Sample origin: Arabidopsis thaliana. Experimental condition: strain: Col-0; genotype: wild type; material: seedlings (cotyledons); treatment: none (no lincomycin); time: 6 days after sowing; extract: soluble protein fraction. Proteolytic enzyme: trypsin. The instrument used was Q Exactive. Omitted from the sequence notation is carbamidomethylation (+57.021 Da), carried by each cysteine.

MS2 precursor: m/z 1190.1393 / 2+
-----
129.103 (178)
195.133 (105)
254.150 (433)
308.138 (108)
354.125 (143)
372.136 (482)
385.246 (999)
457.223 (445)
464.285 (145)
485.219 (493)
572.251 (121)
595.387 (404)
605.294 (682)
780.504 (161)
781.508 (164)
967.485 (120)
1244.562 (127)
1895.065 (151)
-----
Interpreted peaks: 385.246 y4, 595.387 y6, 780.504 y8, 1895.065 y20, 372.136 b3, 485.219 b4, 572.251 b5, 1244.562 b13, 308.138 b3-CH4SO, 354.125 b3-H2O, 457.223 a4, 254.150 internal-PGV
Suggested sequence: M[+15.9949]SHISTGGGASLELLEGKPLPGVL [90%]
Monoisotopic mass: 2378.2515 Da
Precursor error: +5.3 ppm
Explained intensity: 74%
Backbone bonds with an ion: 7 of 23
Neutral mass: 2378.264 Da
Peptide ends: one end was not made by the enzyme
Stretches of unproven order: M1-H3, T6-E13, L14-E16, G17-K18, P19-L20, P21-L24